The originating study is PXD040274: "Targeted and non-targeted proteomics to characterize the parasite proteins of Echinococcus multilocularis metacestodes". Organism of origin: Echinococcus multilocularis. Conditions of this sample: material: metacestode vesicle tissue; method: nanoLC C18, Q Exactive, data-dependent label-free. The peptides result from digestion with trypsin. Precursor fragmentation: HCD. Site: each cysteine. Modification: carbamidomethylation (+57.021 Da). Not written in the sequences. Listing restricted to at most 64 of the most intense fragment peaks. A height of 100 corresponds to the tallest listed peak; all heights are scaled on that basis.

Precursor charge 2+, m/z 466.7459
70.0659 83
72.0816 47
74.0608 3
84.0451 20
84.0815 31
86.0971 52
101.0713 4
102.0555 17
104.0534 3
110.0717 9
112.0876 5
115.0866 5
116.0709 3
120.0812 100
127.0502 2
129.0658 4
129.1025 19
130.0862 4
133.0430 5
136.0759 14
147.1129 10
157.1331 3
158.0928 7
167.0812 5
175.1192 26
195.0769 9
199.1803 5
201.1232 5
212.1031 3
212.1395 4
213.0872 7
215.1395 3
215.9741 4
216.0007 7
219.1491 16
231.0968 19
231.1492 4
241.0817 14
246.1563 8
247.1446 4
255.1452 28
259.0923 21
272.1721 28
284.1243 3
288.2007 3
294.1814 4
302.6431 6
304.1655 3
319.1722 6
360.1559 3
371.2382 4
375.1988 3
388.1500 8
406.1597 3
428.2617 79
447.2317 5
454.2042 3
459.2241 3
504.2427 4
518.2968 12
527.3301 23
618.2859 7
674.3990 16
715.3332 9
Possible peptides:
#1 EEFVGVPR (99%)
PTMs: none
Elemental formula: C42H65N11O13
Source protein: Cytochrome c oxidase subunit XV assembly (EmuJ_000451100, A0A068XXX4)
Organism: Echinococcus multilocularis
Observed mass: 931.477 Da
Order not shown by the fragments: none
Matched peaks: y1 at 175.1192, y2 at 272.1721, y3 at 371.2382, y4 at 428.2617, y5 at 527.3301, y6 at 674.3990, b2 at 259.0923, b3 at 406.1597, y1-NH3 at 158.0928, y2-NH3 at 255.1452, b2-H2O at 241.0817, b3-H2O at 388.1500, a1 at 102.0555, a2 at 231.0968, internal FV-CO at 219.1491, internal FV at 247.1446, internal FVG at 304.1655, immonium P at 70.0659, immonium V at 72.0816, immonium E-H2O at 84.0451, immonium R-NH3 at 112.0876, immonium F at 120.0812